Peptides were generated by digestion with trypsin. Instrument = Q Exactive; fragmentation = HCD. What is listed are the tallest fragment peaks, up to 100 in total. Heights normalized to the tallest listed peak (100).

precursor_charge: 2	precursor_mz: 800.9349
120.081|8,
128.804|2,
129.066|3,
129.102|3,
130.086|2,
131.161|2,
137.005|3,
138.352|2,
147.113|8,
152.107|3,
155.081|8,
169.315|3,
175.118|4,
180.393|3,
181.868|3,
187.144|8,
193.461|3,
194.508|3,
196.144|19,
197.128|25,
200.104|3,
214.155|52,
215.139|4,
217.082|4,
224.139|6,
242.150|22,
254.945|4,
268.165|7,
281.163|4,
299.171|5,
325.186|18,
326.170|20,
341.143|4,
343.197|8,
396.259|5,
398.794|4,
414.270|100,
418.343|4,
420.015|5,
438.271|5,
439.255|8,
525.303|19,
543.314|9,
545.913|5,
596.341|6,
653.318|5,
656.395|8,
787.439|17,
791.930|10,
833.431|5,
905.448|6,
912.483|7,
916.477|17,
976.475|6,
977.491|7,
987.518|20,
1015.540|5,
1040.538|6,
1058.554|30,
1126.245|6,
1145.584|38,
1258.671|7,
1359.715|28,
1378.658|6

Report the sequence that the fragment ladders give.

For precursor m/z 800.9349 and charge 2+: neutral mass 1599.855 Da.

From a start of water plus a proton (19.018), the y ions read from the C-terminal end:
y1 147.113: +128.095 = K
y(n) 414.270: +267.157 = a stretch that the mass alone does not identify
y(n) 656.395: +242.125 = a gap that may be E + L/I, or K + N (this step gives no order)
y(n) 787.439: +131.044 = M
y(n) 916.477: +129.038 = E
y(n) 987.518: +71.041 = A
y(n) 1145.584: +158.066 = a gap that may be A + S, or G + T (this step gives no order)
y(n) 1258.671: +113.087 = L/I
y(n) 1359.715: +101.044 = T
Last y -> MH+ (whole peptide): 241.15 = a gap that may be L/I + Q (this step gives no order)

Reading from the N-terminal end, the b series starts at a proton (1.007):
b2 242.150: +241.143 = a gap that may be L/I + Q (this step gives no order)
b3 343.197: +101.047 = T
b5 543.314: +200.117 = a gap that may be L/I + S, or T + V (this step gives no order)
b(n) 1058.554: +515.240 = a stretch that the mass alone does not identify

Across the two ladders, b 543.314 to the complement of y 1145.584: 87.03 = S
Across the two ladders, b 543.314 to the complement of y 987.518: 71.04 = A
Across the two ladders, b 1058.554 to the complement of y 656.395: 113.08 = L/I
Across the two ladders, b 1058.554 to the complement of y 414.270: 129.05 = E

That gives <gap 241.143>TLSAAEMLE<gap 267.157>K; these steps do not settle the rest. L = Leu or Ile.

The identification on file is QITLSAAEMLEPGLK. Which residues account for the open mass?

- QI: calculated 241.143, observed 241.143
- PGL: calculated 267.158, observed 267.157
Calculated mass 1599.854 Da; observed 1599.855 Da.

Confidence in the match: near certain, 99%
Peak assignments: y1-H2O at 129.102, y1-NH3 at 130.086, y1 at 147.113, PG internal at 155.081, IT-CO internal at 187.144, IT-H2O internal at 197.128, a2 at 214.155, IT internal at 215.139, b2-H2O at 224.139, b2 at 242.150, PGL internal at 268.165, b3-H2O at 325.186, b3-NH3 at 326.170, b3 at 343.197, y4-H2O at 396.259, y4 at 414.270, b4-H2O at 438.271, b4-NH3 at 439.255, b5-H2O at 525.303, b5 at 543.314, b6-H2O at 596.341, y6 at 656.395, y7 at 787.439, prec-H2O++ at 791.930, y8 at 916.477, y9 at 987.518, b10-H2O at 1040.538, b10 at 1058.554, y11 at 1145.584, y12 at 1258.671, y13 at 1359.715